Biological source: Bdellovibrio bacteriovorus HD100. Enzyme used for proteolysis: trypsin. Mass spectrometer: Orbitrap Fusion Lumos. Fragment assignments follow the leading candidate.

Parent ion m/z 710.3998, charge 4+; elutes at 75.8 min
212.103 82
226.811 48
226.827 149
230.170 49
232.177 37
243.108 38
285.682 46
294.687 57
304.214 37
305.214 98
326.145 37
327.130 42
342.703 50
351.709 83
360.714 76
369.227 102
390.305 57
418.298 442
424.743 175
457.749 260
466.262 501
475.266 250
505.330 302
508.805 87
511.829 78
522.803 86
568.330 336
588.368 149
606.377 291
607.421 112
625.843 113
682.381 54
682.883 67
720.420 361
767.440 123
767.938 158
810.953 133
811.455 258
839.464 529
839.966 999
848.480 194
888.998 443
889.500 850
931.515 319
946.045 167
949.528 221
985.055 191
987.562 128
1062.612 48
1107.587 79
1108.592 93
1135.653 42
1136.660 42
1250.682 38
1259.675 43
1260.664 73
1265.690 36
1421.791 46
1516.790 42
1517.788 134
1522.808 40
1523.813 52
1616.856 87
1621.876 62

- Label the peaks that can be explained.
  {"y2 +RK(+304.21)": 607.421, "y2^2": 304.214, "y6": 1135.653, "y6^2": 568.330, "y7 +D": 1250.682, "y7^2": 625.843, "y8^2 +L": 682.381, "y10^2 +LG": 767.440, "y11^2 +S": 810.953, "y12^2 +G": 839.464, "y13^2 +V": 888.998, "b1 +(+304.21)-I": 418.298, "b2 +S": 505.330, "b3 +T": 606.377, "b4 +N": 720.420, "b5 +Q": 848.480, "b6 +T": 949.528, "b7 +I": 1062.612, "y17-NH3^2": 1108.592, "b3-H2O": 588.368, "b6-H2O": 931.515, "b18-H2O^2": 1107.587, "a1": 390.305, "int. NQ": 243.108, "whole tag": 305.214, "y8^2 isotope": 682.883, "y10^2 isotope": 767.938, "y11^2 isotope": 811.455, "y12^2 isotope": 839.966, "y13^2 isotope": 889.500, "y6 isotope": 1136.660}

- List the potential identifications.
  {"(+304.21)-ISTNQTIVGSLGLDYHLDRK(+304.21)": "strong"}

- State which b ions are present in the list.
  b1, b2, b3, b4, b5, b6 and b7.

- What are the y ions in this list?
  y2, y6, y7, y8, y10, y11, y12 and y13.

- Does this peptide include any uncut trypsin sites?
  1, on the C-terminal side of R19.

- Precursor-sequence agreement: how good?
  -6.9 ppm, based on a calculated m/z of 710.4047.